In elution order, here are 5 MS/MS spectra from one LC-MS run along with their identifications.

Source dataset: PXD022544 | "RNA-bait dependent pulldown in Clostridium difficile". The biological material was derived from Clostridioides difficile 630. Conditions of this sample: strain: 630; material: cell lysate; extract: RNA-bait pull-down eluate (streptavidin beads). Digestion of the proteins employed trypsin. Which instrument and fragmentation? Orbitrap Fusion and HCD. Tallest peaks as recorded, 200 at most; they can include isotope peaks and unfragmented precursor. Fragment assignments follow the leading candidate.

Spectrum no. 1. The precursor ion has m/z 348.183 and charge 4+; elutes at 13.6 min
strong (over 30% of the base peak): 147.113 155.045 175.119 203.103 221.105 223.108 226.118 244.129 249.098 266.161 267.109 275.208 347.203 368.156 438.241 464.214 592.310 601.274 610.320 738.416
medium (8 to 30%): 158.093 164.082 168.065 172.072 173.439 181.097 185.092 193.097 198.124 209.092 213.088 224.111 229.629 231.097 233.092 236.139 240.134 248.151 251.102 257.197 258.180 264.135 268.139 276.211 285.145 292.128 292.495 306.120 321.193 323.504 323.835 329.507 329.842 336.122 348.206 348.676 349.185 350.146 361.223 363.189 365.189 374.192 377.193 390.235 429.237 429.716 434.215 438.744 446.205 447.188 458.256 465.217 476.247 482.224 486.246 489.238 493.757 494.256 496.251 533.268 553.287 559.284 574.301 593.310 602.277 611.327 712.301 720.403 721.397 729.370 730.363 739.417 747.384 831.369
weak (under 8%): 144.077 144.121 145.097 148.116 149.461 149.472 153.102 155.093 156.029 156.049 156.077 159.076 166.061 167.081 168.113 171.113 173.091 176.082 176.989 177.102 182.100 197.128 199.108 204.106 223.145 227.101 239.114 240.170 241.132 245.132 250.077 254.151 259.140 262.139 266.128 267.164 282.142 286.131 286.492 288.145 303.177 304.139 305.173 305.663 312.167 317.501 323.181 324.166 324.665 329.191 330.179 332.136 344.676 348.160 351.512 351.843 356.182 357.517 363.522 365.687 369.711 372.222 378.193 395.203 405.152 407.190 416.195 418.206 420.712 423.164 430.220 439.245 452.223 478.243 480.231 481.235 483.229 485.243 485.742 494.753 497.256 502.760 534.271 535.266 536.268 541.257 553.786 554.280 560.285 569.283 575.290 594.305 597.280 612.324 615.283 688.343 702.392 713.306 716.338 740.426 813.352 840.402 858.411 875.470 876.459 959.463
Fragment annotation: y1 at 147.113 | y2 at 275.208 | y3 at 390.235 | y5 at 610.320 | y5 2+ at 305.663 | y6 at 738.416 | y6 2+ at 369.711 | y7 at 875.470 | y7 2+ at 438.241 | y7 3+ at 292.495 | y8 2+ at 502.760 | b2 at 172.072 | y2-H2O at 257.197 | y2-NH3 at 258.180 | y3-H2O at 372.222 | y5-H2O at 592.310 | y6-H2O at 720.403 | y7-H2O 2+ at 429.237 | y8-H2O 2+ at 493.757 | b2-NH3 at 155.045 | a2 at 144.077 | int HKG at 323.181 | int KGY at 349.185 | int TEH-H2O at 350.146 | int TEH at 368.156 | int EHK-H2O at 377.193 | int EHK at 395.203 | int YDK at 407.190 | int EHKG at 452.223 | int KGYD at 464.214 | int HKGY at 486.246 | int TEHK at 496.251 | y1 iso1 at 148.116 | b2-NH3 iso1 at 156.049 | y2 iso1 at 276.211 | y7 2+ iso1 at 438.744 | y7 2+ iso2 at 439.245 | int KGYD iso1 at 465.217 | y8-H2O 2+ iso1 at 494.256 | y8-H2O 2+ iso2 at 494.753 | int TEHK iso1 at 497.256 | y5-H2O iso1 at 593.310 | y5 iso1 at 611.327 | y6 iso1 at 739.417 | y6 iso2 at 740.426
Candidate: NGITEHKGYDKK
P(correct): 0.99

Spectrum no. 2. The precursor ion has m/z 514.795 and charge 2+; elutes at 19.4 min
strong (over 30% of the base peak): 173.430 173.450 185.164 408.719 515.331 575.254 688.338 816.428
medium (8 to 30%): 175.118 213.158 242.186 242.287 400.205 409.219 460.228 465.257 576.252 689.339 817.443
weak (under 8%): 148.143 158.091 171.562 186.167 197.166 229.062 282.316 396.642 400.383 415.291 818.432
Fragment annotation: y1 at 175.118 | y4 at 460.228 | y5 at 575.254 | y6 at 688.338 | y7 at 816.428 | y7 2+ at 408.719 | y8 2+ at 465.257 | b2 at 213.158 | y1-NH3 at 158.091 | y7-NH3 2+ at 400.205 | a2 at 185.164 | int LK at 242.186 | a2 iso1 at 186.167 | y7 2+ iso1 at 409.219 | y5 iso1 at 576.252 | y6 iso1 at 689.339
Candidate: VLKLDNNGR
P(correct): 0.99

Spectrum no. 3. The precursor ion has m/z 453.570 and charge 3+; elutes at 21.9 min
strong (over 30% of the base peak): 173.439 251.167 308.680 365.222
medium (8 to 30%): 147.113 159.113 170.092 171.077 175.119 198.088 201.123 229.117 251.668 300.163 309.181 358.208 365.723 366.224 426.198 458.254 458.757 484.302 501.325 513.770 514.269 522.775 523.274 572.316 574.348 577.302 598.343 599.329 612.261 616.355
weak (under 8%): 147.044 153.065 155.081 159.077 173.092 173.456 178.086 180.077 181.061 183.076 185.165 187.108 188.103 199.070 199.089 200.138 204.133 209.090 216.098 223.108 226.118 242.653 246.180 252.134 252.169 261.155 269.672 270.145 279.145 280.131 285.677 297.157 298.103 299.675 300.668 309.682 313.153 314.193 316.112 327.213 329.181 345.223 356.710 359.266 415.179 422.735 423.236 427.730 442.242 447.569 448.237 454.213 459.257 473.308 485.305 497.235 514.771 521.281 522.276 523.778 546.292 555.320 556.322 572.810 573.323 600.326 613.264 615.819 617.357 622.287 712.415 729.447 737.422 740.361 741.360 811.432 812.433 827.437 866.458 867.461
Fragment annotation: y1 at 147.113 | y2 at 246.180 | y3 at 359.266 | y4 at 473.308 | y5 at 574.348 | y6 at 737.422 | y7 at 866.458 | b5 at 622.287 | y9-NH3 2+ at 546.292 | a2 at 223.108 | parent-H2O 3+ at 447.569 | y7 iso1 at 867.461
Candidate: YSNKEYTNLVK
P(correct): 0.90

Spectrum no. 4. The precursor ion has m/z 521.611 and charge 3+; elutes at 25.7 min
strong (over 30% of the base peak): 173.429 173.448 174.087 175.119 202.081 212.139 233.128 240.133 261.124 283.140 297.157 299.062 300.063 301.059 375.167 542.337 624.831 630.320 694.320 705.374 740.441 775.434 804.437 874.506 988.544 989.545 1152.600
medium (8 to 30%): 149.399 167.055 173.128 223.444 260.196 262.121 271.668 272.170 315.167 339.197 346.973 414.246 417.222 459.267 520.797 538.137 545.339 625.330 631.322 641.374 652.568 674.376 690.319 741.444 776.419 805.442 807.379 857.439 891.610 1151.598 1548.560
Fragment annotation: y1 at 175.119 | y4 at 545.339 | y5 at 674.376 | y6 at 775.434 | y7 at 874.506 | y8 at 988.544 | y9 at 1151.598 | y10 2+ at 624.831 | b2 at 202.081 | b3 at 315.167 | b3-H2O at 297.157 | a2 at 174.087 | int PYN at 375.167 | y10 2+ iso1 at 625.330 | y8 iso1 at 989.545 | y9 iso1 at 1152.600
Candidate: NSIPYNVTEEIKR
P(correct): 0.99

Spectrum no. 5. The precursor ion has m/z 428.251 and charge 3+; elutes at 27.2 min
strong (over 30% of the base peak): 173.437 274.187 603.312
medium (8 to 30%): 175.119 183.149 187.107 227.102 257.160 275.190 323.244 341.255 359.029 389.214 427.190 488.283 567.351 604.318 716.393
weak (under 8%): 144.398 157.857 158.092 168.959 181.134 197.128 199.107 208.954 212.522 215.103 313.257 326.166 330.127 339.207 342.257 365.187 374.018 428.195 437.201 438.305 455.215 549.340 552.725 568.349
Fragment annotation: y1 at 175.119 | y2 at 274.187 | y3 at 389.214 | y4 at 488.283 | y5 at 603.312 | y6 at 716.393 | b3 at 341.255 | b4 at 438.305 | b5 at 567.351 | y1-NH3 at 158.092 | y2-NH3 at 257.160 | b3-H2O at 323.244 | b5-H2O at 549.340 | a3 at 313.257 | int DV-CO at 187.107 | int VP at 197.128 | int PE-CO at 199.107 | int DV at 215.103 | int PE at 227.102 | int DVD at 330.127 | int PEID at 455.215 | y2 iso1 at 275.190 | b3 iso1 at 342.257 | y5 iso1 at 604.318
Candidate: KLVPEIDVDVR
P(correct): 0.99